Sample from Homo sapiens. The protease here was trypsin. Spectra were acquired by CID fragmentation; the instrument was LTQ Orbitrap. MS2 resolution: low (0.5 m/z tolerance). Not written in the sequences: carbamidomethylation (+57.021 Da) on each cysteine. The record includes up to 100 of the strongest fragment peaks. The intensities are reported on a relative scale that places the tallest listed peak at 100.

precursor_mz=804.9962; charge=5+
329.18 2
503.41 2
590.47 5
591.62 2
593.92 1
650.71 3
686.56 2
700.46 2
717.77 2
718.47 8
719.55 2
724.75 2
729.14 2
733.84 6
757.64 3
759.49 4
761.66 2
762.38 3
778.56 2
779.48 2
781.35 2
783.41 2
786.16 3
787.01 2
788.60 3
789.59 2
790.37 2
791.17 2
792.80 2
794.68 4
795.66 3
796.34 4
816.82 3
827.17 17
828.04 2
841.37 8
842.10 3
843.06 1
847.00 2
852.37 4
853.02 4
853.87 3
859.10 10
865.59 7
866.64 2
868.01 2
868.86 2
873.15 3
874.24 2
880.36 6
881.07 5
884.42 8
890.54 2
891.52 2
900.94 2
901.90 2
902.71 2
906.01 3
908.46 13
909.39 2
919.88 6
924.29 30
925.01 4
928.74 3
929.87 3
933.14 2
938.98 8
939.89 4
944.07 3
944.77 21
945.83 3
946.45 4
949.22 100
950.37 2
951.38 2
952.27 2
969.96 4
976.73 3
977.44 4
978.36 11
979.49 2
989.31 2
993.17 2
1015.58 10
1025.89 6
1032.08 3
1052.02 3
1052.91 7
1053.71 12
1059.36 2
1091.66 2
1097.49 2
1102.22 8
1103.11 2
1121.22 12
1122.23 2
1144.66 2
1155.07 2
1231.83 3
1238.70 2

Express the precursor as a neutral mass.
4019.945 Da, calculated as (m/z − 1.00728) × 5.

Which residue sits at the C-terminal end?
Lysine [K].

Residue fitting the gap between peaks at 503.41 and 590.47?
Gap 87.06: serine (S), residue mass 87.03.

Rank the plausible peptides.
TQVCGILREELFQGDAFHQSDTHIFIIM[Oxidation]GASGDLAK
Est. probability: 0.99

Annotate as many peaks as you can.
{"y25^3": 908.46, "b29^3": 1121.22, "y10": 978.36, "b26^3": 1015.58, "b28^3": 1102.22, "y8": 718.47, "y9": 865.59, "y6": 590.47, "y10 iso1": 979.49, "y12": 1238.70, "y8 iso1": 719.55, "y9 iso1": 866.64, "y5": 503.41, "y6 iso1": 591.62}